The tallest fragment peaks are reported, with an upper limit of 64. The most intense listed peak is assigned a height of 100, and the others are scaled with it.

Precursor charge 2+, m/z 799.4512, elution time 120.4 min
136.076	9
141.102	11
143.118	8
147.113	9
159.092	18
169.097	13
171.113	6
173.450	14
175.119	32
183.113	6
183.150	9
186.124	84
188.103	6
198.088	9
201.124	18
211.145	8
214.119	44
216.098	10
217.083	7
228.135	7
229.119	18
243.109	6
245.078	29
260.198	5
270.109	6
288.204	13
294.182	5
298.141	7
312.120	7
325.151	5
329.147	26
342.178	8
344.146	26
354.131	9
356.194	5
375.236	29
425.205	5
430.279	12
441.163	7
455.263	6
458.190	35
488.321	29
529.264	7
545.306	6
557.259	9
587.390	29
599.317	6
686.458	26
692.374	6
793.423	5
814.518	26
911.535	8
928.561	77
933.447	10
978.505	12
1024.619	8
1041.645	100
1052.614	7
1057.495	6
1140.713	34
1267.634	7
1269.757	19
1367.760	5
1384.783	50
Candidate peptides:
#1 NVDEVLNQVVLSIR	99%
Modifications: none
Calculated mass: 1596.8835 Da
Precursor error: +2.7 ppm
Intensity explained: 75%
Backbone bonds with an ion: 12 of 13
From protein: Divergent AAA domain protein (HMPREF0397_0989, D5RCQ4)
Residues: 49-62
Taxon: Fusobacterium nucleatum
Measured neutral mass: 1596.888 Da
Explained peaks: 1041.65 (y9+), 186.12 (a2+), 928.56 (y8+), 1384.78 (y12+), 214.12 (b2+), 458.19 (b4+), 1140.71 (y10+), 175.12 (y1+), 488.32 (y4+), 375.24 (y3+), 245.08 (internal DE), 587.39 (y5+), 344.15 (internal VDE), 329.15 (b3+), 814.52 (y7+), 686.46 (y6+), 1269.76 (y11+), 201.12 (internal LS), 288.20 (y2+), 557.26 (b5+), 1024.62 (y9-NH3+), 911.54 (y8-NH3+), 342.18 (internal NQV), 312.12 (b3-NH3+), 228.14 (internal LN), 441.16 (b4-NH3+), 529.26 (a5+), 217.08 (internal DE-CO), 183.11 (internal LS-H2O), 243.11 (internal NQ), 455.26 (internal VLNQ), 1367.76 (y12-NH3+), 356.19 (internal LNQ)
Likely also present: LDSVGYHSLEMWGGATFDAALR, 3+, precursor 799.39. Ions: 229.12 (b2+), 430.28 (y4+), 545.31 (y5+), 692.37 (y6+), 793.42 (y7+), 978.51 (y10+)

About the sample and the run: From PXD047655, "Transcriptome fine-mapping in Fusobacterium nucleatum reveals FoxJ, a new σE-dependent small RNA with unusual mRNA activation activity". The sample under study is from Fusobacterium nucleatum subsp. nucleatum ATCC 23726. Recorded for this sample: strain: ATCC 23726; material: cells; genome: NZ_CP028109.1. Proteolysis was carried out with trypsin. Instrument: Orbitrap Fusion, HCD.